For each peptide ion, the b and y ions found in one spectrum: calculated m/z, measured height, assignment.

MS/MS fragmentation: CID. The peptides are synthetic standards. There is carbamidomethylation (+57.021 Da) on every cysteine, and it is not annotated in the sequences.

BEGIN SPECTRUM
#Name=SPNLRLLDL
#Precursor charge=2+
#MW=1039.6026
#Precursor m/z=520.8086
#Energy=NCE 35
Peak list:
185.092  5% (b2), 247.129  37% (y2), 284.664  1% (b5^2), 299.135  2% (b3), 315.203  1% (y5^2), 341.206  2% (b6^2),
360.213  3% (y3), 397.748  13% (b7^2), 412.219  16% (b4), 428.766  7% (y7^2), 455.261  100% (b8^2), 473.297  6% (y4),
477.293  34% (y8^2), 568.320  16% (b5), 629.398  21% (y5), 681.404  16% (b6), 742.482  11% (y6), 794.488  72% (b7),
856.525  18% (y7), 909.515  16% (b8), 953.578  1% (y8)
END SPECTRUM

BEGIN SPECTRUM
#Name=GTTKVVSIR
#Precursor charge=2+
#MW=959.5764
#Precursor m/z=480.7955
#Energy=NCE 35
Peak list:
159.076  1% (b2), 175.119  13% (y1), 244.147  1% (b5^2), 260.124  2% (b3), 287.190  1% (y5^2), 288.203  4% (y2),
337.198  1% (b7^2), 351.237  18% (y6^2), 375.235  22% (y3), 388.219  4% (b4), 393.740  1% (b8^2), 401.761  26% (y7^2),
452.285  26% (y8^2), 474.303  66% (y4), 487.287  9% (b5), 573.372  100% (y5), 586.356  9% (b6), 673.388  3% (b7),
701.467  17% (y6), 786.472  6% (b8), 802.515  8% (y7)
END SPECTRUM

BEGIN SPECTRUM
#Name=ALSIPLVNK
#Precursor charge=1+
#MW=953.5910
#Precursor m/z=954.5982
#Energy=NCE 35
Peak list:
272.160  1% (b3), 360.224  6% (y3), 385.245  1% (b4), 473.308  1% (y4), 482.297  1% (b5), 570.361  100% (y5),
595.381  1% (b6), 683.445  6% (y6), 694.450  2% (b7), 770.477  11% (y7), 808.493  1% (b8), 883.561  1% (y8)
END SPECTRUM

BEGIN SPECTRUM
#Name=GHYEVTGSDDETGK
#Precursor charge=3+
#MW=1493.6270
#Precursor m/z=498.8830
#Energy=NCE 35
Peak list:
147.113  1% (y1), 195.088  3% (b2), 204.134  3% (y2), 217.616  1% (y4^2), 275.129  1% (y5^2), 293.635  5% (b5^2),
305.182  4% (y3), 332.643  4% (y6^2), 344.158  40% (b6^2), 372.669  15% (b7^2), 376.159  11% (y7^2), 404.670  41% (y8^2),
416.185  23% (b8^2), 434.225  3% (y4), 455.193  30% (y9^2), 473.699  14% (b9^2), 487.194  100% (b4), 531.212  3% (b10^2),
549.251  13% (y5), 569.249  1% (y11^2), 586.262  29% (b5), 595.733  6% (b11^2), 646.257  6% (b12^2), 650.781  1% (y12^2),
664.278  20% (y6), 674.768  2% (b13^2), 687.310  27% (b6), 719.310  1% (y13^2), 744.331  5% (b7), 751.310  11% (y7),
808.332  23% (y8), 831.363  1% (b8), 909.380  2% (y9), 946.390  1% (b9), 1061.417  1% (b10)
END SPECTRUM

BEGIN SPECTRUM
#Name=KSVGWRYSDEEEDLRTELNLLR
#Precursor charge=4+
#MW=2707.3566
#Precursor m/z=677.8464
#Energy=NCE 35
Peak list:
201.147  1% (y3^2), 216.134  1% (b2), 238.806  1% (b6^3), 258.169  1% (y4^2), 288.203  1% (y2), 293.161  1% (b7^3),
315.203  1% (b3), 322.171  1% (b8^3), 357.706  1% (b6^2), 360.514  1% (b9^3), 372.224  1% (b4), 376.568  1% (y9^3),
379.232  1% (y6^2), 401.287  1% (y3), 403.528  1% (b10^3), 439.238  1% (b7^2), 482.754  1% (b8^2), 489.556  1% (b12^3),
500.939  1% (y12^3), 507.806  1% (y8^2), 515.330  1% (y4), 527.899  1% (b13^3), 540.267  2% (b9^2), 558.303  1% (b5),
564.348  100% (y9^2), 582.295  1% (y14^3), 604.788  2% (b10^2), 611.306  1% (y15^3), 617.627  1% (b15^3), 621.862  4% (y10^2),
628.414  2% (y5), 651.310  1% (b16^3), 669.310  3% (b11^2), 686.383  3% (y11^2), 694.324  1% (b17^3), 714.405  1% (b6),
717.694  1% (y17^3), 732.019  1% (b18^3), 733.831  2% (b12^2), 750.904  4% (y12^2), 757.457  1% (y6), 770.033  2% (b19^3),
779.721  3% (y18^3), 791.344  88% (b13^2), 798.728  6% (y19^3), 807.728  2% (b20^3), 815.426  11% (y13^2), 831.750  1% (y20^3),
845.422  1% (b21^3), 847.886  1% (b14^2), 858.504  2% (y7), 872.939  1% (y14^2), 877.468  1% (b7), 916.455  1% (y15^2),
964.500  1% (b8), 976.461  1% (b16^2), 997.987  1% (y16^2), 1014.605  1% (y8), 1079.527  1% (b9), 1097.524  1% (b18^2),
1127.690  1% (y9), 1154.546  1% (b19^2), 1169.077  1% (y18^2), 1197.588  1% (y19^2), 1208.569  1% (b10), 1211.088  1% (b20^2),
1267.630  1% (b21^2), 1337.612  1% (b11), 1371.759  1% (y11)
END SPECTRUM